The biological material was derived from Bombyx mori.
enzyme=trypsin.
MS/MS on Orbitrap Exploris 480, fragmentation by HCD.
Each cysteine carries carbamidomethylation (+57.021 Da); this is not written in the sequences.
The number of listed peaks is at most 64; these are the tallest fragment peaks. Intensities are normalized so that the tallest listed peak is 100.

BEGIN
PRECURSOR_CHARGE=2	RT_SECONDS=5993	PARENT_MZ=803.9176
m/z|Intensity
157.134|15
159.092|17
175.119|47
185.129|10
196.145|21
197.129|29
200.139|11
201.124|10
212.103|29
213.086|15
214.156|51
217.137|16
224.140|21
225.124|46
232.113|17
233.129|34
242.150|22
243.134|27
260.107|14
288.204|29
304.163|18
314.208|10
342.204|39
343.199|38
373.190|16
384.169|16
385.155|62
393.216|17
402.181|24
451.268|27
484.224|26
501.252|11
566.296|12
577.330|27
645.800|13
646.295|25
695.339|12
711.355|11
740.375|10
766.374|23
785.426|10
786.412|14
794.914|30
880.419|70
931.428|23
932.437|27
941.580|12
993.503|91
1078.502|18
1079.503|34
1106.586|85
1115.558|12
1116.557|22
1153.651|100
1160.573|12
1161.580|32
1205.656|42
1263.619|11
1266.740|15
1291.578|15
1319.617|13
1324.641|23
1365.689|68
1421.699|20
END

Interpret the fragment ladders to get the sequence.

The precursor m/z of 803.9176 at charge 2+ translates to a neutral mass of 1605.821 Da.

y ions: C-terminus first, starting mass water plus a proton (19.018):
y1 175.119: +156.101 = R
y3 451.268: +276.149 = a mass that would fit L/I + Y
y4 566.296: +115.028 = D
y5 695.339: +129.043 = E
y6 766.374: +71.035 = A
y7 880.419: +114.045 = N
y8 993.503: +113.084 = L/I
y9 1106.586: +113.083 = L/I
y10 1205.656: +99.070 = V
y11 1365.689: +160.033 = C(+57.02)
Intact peptide (MH+) less the final y ion: 241.14 = a mass that would fit L/I + Q

b series, N-terminal residue first, counted from a proton (1.007):
b2 242.150: +241.143 = a mass that would fit L/I + Q
b3 402.181: +160.031 = C(+57.02)
b4 501.252: +99.071 = V

From these steps alone: [241.143 Da]CVLLNAED[276.149 Da]R. L stands for leucine or isoleucine, which have the same mass.

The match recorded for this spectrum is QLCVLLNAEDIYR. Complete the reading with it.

241.143 = QL (calculated 241.143)
276.149 = IY (calculated 276.147)
Whole peptide: calculated 1605.818 Da, measured 1605.821.

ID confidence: firm, 99%
Peak identities:
175.119 y1
214.156 a2
224.140 b2-18
225.124 b2-17
232.113 internal CV-28
242.150 b2
260.107 internal CV
373.190 internal LCV
384.169 b3-18
385.155 b3-17
402.181 b3
451.268 y3
484.224 b4-17
501.252 b4
566.296 y4
695.339 y5
766.374 y6
794.914 p-18^2+
880.419 y7
993.503 y8
1106.586 y9
1205.656 y10
1365.689 y11